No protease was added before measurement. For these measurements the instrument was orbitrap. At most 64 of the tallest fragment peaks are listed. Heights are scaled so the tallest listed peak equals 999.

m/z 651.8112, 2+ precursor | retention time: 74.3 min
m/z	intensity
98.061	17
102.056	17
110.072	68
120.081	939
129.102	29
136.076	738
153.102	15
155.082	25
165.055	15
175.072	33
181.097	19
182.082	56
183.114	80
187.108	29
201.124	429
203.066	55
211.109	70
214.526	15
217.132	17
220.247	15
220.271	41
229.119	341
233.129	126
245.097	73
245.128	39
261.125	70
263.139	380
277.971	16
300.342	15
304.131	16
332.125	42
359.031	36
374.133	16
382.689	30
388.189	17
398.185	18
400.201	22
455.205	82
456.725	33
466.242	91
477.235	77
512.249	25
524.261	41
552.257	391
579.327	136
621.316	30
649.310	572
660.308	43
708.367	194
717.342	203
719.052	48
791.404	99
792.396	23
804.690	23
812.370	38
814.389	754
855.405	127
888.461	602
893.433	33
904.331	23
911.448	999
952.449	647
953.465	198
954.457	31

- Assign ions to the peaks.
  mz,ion
911.45,y8
120.08,immonium F
814.39,y7
136.08,immonium Y
649.31,internal PPGPYH
201.12,a2
552.26,internal PGPYH
263.14,y2
229.12,b2
717.34,y6
233.13,internal YP-CO
455.21,internal GPYH
261.13,internal YP
211.11,b2-H2O
110.07,immonium H
660.31,y5
245.13,y2-H2O
155.08,internal PG
512.25,internal PPGPY
400.20,y3
398.19,internal PYH
102.06,a1

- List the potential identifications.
  1. EVYPPGPYHPF (confidence 0.99)